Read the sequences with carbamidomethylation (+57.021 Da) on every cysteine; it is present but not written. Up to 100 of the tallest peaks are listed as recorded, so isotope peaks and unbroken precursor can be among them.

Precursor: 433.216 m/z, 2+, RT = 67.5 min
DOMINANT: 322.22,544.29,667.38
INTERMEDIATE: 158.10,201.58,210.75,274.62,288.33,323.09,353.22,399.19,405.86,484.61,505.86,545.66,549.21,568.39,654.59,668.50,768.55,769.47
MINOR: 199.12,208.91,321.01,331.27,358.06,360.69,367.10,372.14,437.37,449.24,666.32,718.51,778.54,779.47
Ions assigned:
322.22,y2 +FR
437.37,y3 +D
568.39,y4 +M
667.38,y5 +V
768.55,y6 +T
199.12,b2 +PT
544.29,b5 +VMD
158.10,y1-NH3
668.50,y5 isotope
First choice: PTVMDFR
How sure: very strong
PTMs: none
Monoisotopic mass: 864.4164 Da
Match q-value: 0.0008
From protein: Apolipoprotein B-100 (APOB, P04114)
Position in protein: 625-631
Termini: one end was not made by the enzyme

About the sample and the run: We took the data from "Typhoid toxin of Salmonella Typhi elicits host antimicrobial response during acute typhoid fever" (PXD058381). The biological source of the sample is Homo sapiens. Sample conditions: material: blood plasma, immunodepleted of 14 abundant proteins. Proteolysis was carried out with trypsin. Instrument: LTQ Orbitrap Elite; fragmentation: CID. Fragment m/z values are accurate only to about 0.5.